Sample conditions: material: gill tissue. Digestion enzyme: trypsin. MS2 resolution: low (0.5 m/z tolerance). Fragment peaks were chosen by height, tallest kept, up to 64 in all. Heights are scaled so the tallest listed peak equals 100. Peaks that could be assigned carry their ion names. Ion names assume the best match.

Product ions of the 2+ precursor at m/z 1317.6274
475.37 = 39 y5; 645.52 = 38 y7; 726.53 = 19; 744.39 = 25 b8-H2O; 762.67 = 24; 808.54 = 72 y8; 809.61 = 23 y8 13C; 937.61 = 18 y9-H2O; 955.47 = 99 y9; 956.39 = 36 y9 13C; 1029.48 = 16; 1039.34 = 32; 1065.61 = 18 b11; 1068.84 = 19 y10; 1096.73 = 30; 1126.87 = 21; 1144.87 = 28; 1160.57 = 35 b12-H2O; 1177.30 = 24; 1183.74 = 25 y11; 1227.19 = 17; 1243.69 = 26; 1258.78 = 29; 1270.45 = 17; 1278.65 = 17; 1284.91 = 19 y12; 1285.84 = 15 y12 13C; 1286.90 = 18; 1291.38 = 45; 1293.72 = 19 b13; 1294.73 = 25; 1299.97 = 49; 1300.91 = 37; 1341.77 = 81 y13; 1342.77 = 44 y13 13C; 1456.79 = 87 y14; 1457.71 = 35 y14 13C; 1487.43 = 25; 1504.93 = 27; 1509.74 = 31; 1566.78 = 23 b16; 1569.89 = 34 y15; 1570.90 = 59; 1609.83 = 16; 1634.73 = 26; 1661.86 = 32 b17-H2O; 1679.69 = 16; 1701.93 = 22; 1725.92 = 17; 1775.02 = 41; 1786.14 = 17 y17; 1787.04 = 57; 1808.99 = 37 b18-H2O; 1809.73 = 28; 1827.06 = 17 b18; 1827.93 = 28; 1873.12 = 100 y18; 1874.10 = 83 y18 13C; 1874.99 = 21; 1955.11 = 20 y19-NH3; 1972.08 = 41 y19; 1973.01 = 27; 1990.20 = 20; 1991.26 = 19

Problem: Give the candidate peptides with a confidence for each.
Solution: TTNTSTGVSSELDGTDIFYGIGVDGK
Posterior probability: 0.99
Next best: none close

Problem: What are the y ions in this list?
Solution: y5, y7, y8, y9, y10, y11, y12, y13, y14, y15, y17, y18 and y19.

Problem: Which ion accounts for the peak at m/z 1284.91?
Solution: Ion: y12. m/z: 1284.91. Corresponds to the last 12 residues (TDIFYGIGVDGK), charge 1+.

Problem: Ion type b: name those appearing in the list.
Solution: b11, b13, b16 and b18.

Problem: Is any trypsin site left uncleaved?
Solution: It has none.